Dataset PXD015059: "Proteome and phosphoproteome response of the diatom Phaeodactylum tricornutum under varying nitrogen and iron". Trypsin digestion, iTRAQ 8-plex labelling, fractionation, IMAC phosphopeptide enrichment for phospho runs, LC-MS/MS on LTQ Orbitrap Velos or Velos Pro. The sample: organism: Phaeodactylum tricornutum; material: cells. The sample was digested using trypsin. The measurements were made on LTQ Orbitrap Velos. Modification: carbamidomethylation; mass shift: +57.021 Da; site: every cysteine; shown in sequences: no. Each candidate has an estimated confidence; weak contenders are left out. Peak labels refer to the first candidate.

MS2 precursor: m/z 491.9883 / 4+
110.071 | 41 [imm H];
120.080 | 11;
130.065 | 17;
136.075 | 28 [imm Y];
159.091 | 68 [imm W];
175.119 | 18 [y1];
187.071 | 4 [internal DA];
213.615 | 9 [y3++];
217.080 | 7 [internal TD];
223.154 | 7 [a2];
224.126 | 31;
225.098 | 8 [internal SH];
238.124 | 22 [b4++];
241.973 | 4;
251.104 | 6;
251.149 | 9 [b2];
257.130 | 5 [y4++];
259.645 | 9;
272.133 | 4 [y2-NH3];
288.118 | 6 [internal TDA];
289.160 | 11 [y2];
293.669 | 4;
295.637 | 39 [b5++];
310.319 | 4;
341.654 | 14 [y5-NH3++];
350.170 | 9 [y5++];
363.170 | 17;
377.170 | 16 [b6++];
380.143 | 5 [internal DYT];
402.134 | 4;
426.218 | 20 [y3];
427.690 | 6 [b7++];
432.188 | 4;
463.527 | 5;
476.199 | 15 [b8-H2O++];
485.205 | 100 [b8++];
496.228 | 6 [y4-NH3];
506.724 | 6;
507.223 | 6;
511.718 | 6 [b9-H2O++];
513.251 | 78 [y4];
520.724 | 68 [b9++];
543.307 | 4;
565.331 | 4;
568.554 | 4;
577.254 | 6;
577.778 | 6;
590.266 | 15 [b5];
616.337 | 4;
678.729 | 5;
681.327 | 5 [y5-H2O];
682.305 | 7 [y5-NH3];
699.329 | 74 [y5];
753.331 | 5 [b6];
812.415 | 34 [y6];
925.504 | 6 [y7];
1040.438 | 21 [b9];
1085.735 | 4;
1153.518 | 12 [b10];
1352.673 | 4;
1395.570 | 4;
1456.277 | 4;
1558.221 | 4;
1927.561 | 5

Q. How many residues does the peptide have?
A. The peptide has 16 residues.

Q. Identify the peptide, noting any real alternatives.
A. HISHDYTDALLWSHNR - 99%

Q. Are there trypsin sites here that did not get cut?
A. Zero missed sites.

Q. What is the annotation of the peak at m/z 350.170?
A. The annotation at m/z 350.170 is y5++, which stands for the last 5 residues (WSHNR), charge 2+.